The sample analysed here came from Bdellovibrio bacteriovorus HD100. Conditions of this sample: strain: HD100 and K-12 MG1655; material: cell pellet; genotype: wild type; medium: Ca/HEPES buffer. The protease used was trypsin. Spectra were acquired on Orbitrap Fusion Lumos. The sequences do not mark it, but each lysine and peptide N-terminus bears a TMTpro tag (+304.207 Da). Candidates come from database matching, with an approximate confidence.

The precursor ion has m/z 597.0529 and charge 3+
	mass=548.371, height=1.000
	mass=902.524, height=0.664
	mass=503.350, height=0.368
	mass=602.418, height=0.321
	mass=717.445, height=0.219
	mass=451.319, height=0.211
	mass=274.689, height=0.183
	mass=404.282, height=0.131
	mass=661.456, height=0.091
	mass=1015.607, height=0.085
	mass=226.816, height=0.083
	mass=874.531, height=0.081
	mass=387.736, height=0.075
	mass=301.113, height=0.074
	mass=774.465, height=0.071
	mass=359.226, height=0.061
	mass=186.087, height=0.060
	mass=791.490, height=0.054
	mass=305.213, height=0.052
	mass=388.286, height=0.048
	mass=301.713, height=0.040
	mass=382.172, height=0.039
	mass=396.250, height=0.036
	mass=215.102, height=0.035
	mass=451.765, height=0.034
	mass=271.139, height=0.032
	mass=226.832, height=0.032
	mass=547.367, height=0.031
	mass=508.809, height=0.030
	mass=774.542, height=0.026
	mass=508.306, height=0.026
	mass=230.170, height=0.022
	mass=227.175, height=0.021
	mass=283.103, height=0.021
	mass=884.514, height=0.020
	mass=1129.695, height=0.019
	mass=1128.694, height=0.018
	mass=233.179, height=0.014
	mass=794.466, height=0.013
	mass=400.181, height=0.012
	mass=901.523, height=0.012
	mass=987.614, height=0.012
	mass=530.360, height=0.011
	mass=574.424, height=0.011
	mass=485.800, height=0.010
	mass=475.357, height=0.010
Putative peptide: VVVDGQILLPK
Confidence in the match: near certain
Other possibilities: none found
Mods: only the fixed ones
Formula: C71[13C]14H147N15[15N]4O21
Calculated monoisotopic mass: 1788.1370 Da
Precursor error: -0.1 ppm
Matched intensity: 84%
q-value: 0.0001
Protein match: Putative pilus assembly transmembrane protein (PilQ, Q6MRH2)
Measured neutral mass: 1788.137 Da
Assignments:
- y1, 451.319
- y2, 548.371
- y2++, 274.689
- y3, 661.456
- y4, 774.542
- b1, 404.282
- b2, 503.350
- b3, 602.418
- b4, 717.445
- b5, 774.465
- b6, 902.524
- b7, 1015.607
- b8, 1128.694
- y2-H2O, 530.360
- b6-H2O, 884.514
- a2, 475.357
- a3, 574.424
- a6, 874.531
- a7, 987.614
- int. GQ, 186.087
- int. VD, 215.102
- int. IL, 227.175
- int. DGQ, 301.113
- int. VDGQ, 400.181
- tag ion, 305.213
- b8 isotope, 1129.695